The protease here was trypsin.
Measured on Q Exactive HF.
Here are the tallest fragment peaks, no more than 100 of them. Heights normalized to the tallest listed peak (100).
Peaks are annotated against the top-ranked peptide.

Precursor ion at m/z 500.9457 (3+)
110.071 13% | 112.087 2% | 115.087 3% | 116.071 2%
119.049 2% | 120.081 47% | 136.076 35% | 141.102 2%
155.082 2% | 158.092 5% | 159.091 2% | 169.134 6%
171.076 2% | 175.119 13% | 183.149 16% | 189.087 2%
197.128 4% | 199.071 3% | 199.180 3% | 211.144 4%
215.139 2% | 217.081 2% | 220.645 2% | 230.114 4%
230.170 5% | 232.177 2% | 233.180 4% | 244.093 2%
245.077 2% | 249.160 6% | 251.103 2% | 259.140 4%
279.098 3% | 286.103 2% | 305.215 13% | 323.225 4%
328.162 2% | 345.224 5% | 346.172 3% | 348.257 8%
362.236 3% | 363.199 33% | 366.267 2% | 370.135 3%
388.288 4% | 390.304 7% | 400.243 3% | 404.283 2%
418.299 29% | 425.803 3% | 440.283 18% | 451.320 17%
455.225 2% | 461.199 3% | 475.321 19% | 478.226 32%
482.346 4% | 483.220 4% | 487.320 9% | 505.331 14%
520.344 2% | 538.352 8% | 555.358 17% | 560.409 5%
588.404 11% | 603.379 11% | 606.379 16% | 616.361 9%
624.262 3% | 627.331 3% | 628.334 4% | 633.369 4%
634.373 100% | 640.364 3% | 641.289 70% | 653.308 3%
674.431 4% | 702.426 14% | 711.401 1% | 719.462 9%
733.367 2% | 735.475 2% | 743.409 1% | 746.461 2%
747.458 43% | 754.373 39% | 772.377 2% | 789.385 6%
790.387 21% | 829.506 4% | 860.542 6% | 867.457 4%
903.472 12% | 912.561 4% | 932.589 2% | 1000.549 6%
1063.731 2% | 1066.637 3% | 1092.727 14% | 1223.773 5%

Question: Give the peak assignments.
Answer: {"y1": 175.119, "y3": 363.199, "y4": 478.226, "y5": 641.289, "y6": 754.373, "y7": 867.457, "b1": 418.299, "b2": 505.331, "b3": 634.373, "b4": 747.458, "b5": 860.542, "y1-NH3": 158.092, "y2-NH3": 259.140, "y3-NH3": 346.172, "y4-NH3": 461.199, "y5-NH3": 624.262, "b2-H2O": 487.320, "b3-H2O": 616.361, "a1": 390.304, "a3": 606.379, "a4": 719.462, "ST-H2O internal": 171.076, "ST internal": 189.087, "SE-H2O internal": 199.071, "SE internal": 217.081, "YD-CO internal": 251.103, "YD internal": 279.098, "imm R-NH3": 112.087, "imm Y": 136.076, "whole tag": 305.215}

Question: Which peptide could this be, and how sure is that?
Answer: [+304.2071]-LSEILYDSTR
Estimated confidence: almost certain, 99%

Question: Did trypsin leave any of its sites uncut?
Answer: None present.

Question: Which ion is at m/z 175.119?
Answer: That's y1 at m/z 175.119, in other words the last residue (R), charge 1+.